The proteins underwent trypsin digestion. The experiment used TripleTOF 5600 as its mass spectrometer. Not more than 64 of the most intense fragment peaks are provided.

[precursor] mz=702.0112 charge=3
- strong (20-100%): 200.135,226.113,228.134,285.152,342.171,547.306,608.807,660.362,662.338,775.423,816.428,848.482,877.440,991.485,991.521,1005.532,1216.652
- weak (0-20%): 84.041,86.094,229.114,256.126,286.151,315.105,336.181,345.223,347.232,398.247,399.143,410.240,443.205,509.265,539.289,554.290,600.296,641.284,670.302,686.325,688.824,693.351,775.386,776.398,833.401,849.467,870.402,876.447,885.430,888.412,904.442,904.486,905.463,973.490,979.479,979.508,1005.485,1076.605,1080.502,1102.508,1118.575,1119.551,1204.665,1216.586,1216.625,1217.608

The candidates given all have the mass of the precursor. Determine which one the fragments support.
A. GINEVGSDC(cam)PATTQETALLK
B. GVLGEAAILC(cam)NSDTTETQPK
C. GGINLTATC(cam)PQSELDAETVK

C
How many b and y ions match? 1 for A, 0 for B and 12 for C.

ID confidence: 0.99
Peak labels: Imm-L/I (86.094), b(3) (228.134), b(4) (342.171), y(3) (347.232), b(6)-17 (539.289), y(5) (547.306), y(11)-17^2+ (600.296), y(11)^2+ (608.807), y(6) (662.338), int. PQSELD (670.302), y(12)^2+ (688.824), y(7) (775.423), b(9)-18 (870.402), b(9) (888.412), y(9)-18 (973.490), y(9) (991.485), y(10)-17 (1102.508), y(10) (1119.551), y(11) (1216.625)